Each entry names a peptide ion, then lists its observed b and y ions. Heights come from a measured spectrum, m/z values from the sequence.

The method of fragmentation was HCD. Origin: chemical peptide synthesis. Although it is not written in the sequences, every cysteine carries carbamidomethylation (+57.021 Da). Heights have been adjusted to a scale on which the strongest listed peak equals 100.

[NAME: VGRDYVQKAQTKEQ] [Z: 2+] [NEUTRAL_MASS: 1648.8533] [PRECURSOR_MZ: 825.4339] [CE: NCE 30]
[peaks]
[752.399,100%] "b(13)++"
[687.878,88%] "b(12)++"
[946.510,37%] "b(8)+"
[818.416,30%] "b(7)+"
[1145.606,25%] "b(10)+"
[1017.548,21%] "b(9)+"
[704.357,20%] "y(6)+"
[404.214,19%] "y(3)+"
[690.357,18%] "b(6)+"
[505.262,18%] "y(4)+"
[428.225,13%] "b(4)+"
[832.452,11%] "y(7)+"
[573.307,10%] "b(10)++"
[633.320,10%] "y(5)+"
[1246.654,8%] "b(11)+"
[623.831,8%] "b(11)++"
[591.289,7%] "b(5)+"
[1222.643,5%] "y(10)+"
[276.119,4%] "y(2)+"
[313.198,4%] "b(3)+"
[509.277,3%] "b(9)++"
[147.076,3%] "y(1)+"
END

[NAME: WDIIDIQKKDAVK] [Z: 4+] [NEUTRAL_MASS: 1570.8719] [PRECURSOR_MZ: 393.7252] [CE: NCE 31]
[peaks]
[522.806,100%] "y(9)++"
[147.113,70%] "y(1)+"
[579.348,65%] "y(10)++"
[465.293,42%] "y(8)++"
[560.340,36%] "y(5)+"
[302.114,35%] "b(2)+"
[688.435,35%] "y(6)+"
[408.751,23%] "y(7)++"
[317.218,23%] "y(3)+"
[415.198,19%] "b(3)+"
[310.531,18%] "y(8)+++"
[432.245,18%] "y(4)+"
[816.494,17%] "y(7)+"
[246.181,13%] "y(2)+"
[344.721,11%] "y(6)++"
[424.262,3%] "y(11)+++"
END

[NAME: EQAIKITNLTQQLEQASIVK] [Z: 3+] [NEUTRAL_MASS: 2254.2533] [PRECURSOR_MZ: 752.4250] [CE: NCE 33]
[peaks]
[887.520,100%] "y(8)+"
[774.436,91%] "y(7)+"
[147.113,76%] "y(1)+"
[1015.578,60%] "y(9)+"
[645.393,45%] "y(6)+"
[258.108,43%] "b(2)+"
[1143.637,38%] "y(10)+"
[246.181,37%] "y(2)+"
[446.297,31%] "y(4)+"
[517.334,30%] "y(5)+"
[329.146,19%] "b(3)+"
[1011.583,15%] "b(9)+"
[1244.684,13%] "y(11)+"
END

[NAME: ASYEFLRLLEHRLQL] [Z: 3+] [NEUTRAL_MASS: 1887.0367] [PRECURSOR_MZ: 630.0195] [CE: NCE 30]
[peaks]
[783.959,100%] "y(12)++"
[865.491,83%] "y(13)++"
[719.438,67%] "y(11)++"
[909.007,40%] "y(14)++"
[132.102,26%] "y(1)+"
[159.076,18%] "b(2)+"
[666.405,17%] "y(5)+"
[645.904,13%] "y(10)++"
[795.447,11%] "y(6)+"
[589.362,8%] "y(9)++"
[333.706,6%] "y(5)++"
[908.531,5%] "y(7)+"
[529.346,3%] "y(4)+"
[511.311,3%] "y(8)++"
[878.978,3%] "b(14)++"
[322.140,3%] "b(3)+"
[260.160,3%] "y(2)+"
END

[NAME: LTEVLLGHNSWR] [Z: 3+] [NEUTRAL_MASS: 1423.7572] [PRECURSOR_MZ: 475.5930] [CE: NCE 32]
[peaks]
[756.354,100%] "y(6)+"
[869.438,55%] "y(7)+"
[435.222,35%] "y(7)++"
[491.764,32%] "y(8)++"
[982.522,30%] "y(8)+"
[562.273,28%] "y(4)+"
[378.680,25%] "y(6)++"
[215.139,21%] "b(2)+"
[541.299,20%] "y(9)++"
[699.332,20%] "y(5)+"
[350.170,19%] "y(5)++"
[656.344,15%] "y(11)++"
[605.820,14%] "y(10)++"
[175.119,10%] "y(1)+"
[448.230,9%] "y(3)+"
[1081.590,7%] "y(9)+"
[443.250,7%] "b(4)+"
[344.182,4%] "b(3)+"
[361.198,2%] "y(2)+"
[532.790,2%] "b(10)++"
[1064.573,1%] "b(10)+"
END

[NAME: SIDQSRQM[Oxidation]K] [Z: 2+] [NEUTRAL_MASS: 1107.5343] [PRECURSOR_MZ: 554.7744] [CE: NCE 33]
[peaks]
[908.425,100%] "y(7)+"
[201.123,46%] "b(2)+"
[454.716,38%] "y(7)++"
[665.340,24%] "y(5)+"
[793.398,24%] "y(6)+"
[397.203,19%] "y(6)++"
[147.113,16%] "y(1)+"
[815.401,14%] "b(7)+"
[316.150,13%] "b(3)+"
[687.342,11%] "b(6)+"
[962.436,8%] "b(8)+"
[511.258,7%] "y(8)++"
[294.148,6%] "y(2)+"
[578.308,4%] "y(4)+"
[422.207,3%] "y(3)+"
END

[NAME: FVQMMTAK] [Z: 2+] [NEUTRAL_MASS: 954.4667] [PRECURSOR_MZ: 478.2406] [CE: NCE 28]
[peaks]
[709.337,100%] "y(6)+"
[581.279,30%] "y(5)+"
[147.113,30%] "y(1)+"
[247.144,25%] "b(2)+"
[808.406,21%] "y(7)+"
[450.238,15%] "y(4)+"
[319.198,14%] "y(3)+"
[375.203,7%] "b(3)+"
[218.150,7%] "y(2)+"
[404.706,2%] "y(7)++"
END

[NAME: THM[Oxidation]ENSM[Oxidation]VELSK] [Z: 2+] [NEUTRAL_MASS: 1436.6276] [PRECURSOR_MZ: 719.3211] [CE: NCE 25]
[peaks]
[239.114,100%] "b(2)+"
[1199.528,64%] "y(10)+"
[668.797,37%] "y(11)++"
[234.145,24%] "y(2)+"
[1052.493,19%] "y(9)+"
[347.229,19%] "y(3)+"
[386.149,17%] "b(3)+"
[1091.413,13%] "b(9)+"
[1204.497,12%] "b(10)+"
[476.271,11%] "y(4)+"
[923.450,10%] "y(8)+"
[962.371,9%] "b(8)+"
[147.113,8%] "y(1)+"
[515.192,7%] "b(4)+"
[546.210,6%] "b(9)++"
[600.268,6%] "y(10)++"
[809.407,6%] "y(7)+"
[575.340,5%] "y(5)+"
[1291.529,5%] "b(11)+"
[629.235,4%] "b(5)+"
[863.302,4%] "b(7)+"
[646.268,3%] "b(11)++"
[602.752,2%] "b(10)++"
[722.375,2%] "y(6)+"
[432.155,2%] "b(7)++"
[716.267,2%] "b(6)+"
[481.689,1%] "b(8)++"
[358.637,1%] "b(6)++"
END

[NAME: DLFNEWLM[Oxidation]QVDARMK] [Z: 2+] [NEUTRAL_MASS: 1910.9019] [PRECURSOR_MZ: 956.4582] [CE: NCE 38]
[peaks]
[505.292,100%] "y(4)+"
[229.118,58%] "b(2)+"
[620.318,32%] "y(5)+"
[847.445,32%] "y(7)+"
[619.272,23%] "b(5)+"
[994.481,23%] "y(8)+"
[719.387,19%] "y(6)+"
[1107.565,18%] "y(9)+"
[376.187,16%] "b(3)+"
[434.254,12%] "y(3)+"
[1293.644,10%] "y(10)+"
[805.352,9%] "b(6)+"
[147.113,8%] "y(1)+"
END

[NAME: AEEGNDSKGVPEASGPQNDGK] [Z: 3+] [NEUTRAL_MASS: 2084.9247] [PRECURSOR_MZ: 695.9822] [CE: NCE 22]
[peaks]
[550.254,100%] "y(11)++"
[987.438,41%] "b(10)+"
[943.430,30%] "y(19)++"
[201.087,22%] "b(2)+"
[1099.501,17%] "y(11)+"
[878.908,16%] "y(18)++"
[802.369,16%] "y(8)+"
[715.337,16%] "y(7)+"
[658.315,13%] "y(6)+"
[642.789,11%] "b(13)++"
[494.223,10%] "b(10)++"
[873.406,8%] "y(9)+"
[686.305,8%] "b(14)++"
[607.270,6%] "b(12)++"
[401.688,6%] "y(8)++"
[330.130,6%] "b(3)+"
[888.369,6%] "b(9)+"
[850.398,5%] "y(17)++"
[437.207,5%] "y(9)++"
[358.172,5%] "y(7)++"
[542.749,4%] "b(11)++"
[793.376,4%] "y(16)++"
[714.815,3%] "b(15)++"
[1002.449,3%] "y(10)+"
[735.863,3%] "y(15)++"
[970.417,3%] "b(20)++"
[204.134,3%] "y(2)+"
[329.661,2%] "y(6)++"
[616.221,2%] "b(6)+"
[319.161,2%] "y(3)+"
[433.204,1%] "y(4)+"
[444.688,1%] "b(9)++"
[501.194,1%] "b(5)+"
[1284.570,1%] "b(13)+"
[1213.533,1%] "b(12)+"
[827.371,1%] "b(17)++"
[831.348,1%] "b(8)+"
[1371.602,1%] "b(14)+"
[387.151,1%] "b(4)+"
END